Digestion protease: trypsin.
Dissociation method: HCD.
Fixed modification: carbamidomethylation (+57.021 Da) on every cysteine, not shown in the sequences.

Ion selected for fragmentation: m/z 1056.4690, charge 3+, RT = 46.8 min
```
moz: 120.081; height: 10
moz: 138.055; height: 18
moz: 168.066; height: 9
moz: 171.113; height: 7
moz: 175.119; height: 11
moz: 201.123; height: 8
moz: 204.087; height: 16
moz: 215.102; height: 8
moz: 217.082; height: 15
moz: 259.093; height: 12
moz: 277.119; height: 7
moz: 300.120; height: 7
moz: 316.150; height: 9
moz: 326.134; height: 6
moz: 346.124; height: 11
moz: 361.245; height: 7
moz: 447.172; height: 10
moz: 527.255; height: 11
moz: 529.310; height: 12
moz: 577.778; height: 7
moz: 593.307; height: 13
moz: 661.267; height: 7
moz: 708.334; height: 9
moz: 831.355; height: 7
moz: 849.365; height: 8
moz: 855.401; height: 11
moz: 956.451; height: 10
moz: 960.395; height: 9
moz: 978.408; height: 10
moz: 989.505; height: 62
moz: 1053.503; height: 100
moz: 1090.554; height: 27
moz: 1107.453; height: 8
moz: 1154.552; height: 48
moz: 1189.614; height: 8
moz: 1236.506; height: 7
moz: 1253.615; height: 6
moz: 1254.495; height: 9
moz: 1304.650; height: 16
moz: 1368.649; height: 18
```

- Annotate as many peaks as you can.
  175.119  y(1) +R
593.307  y(5)
708.334  y(6) +D
855.401  y(7) +F
956.451  y(8) +T
1053.503  y(9) +P
527.255  y(9)++
1154.552  y(10) +T
577.778  y(10)++
1253.615  y(11) +V
1368.649  y(12) +D
259.093  b(2) +EE
849.365  b(7)
978.408  b(8) +E
529.310  y(5)-CH4SO
989.505  y(9)-CH4SO
1090.554  y(10)-CH4SO
1189.614  y(11)-CH4SO
1304.650  y(12)-CH4SO
831.355  b(7)-H2O
960.395  b(8)-H2O
1236.506  b(10)-H2O
346.124  a(3)
171.113  int(GL)
201.123  int(VT)
215.102  int(VD)
217.082  int(SE)
277.119  int(EF)
316.150  int(DVT)
447.172  int(ETSE)
120.081  imm F

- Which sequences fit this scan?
  EEDM[+15.9949]TKVEFETSEEVDVTPTFDTM[+15.9949]GLR (prob. 99%)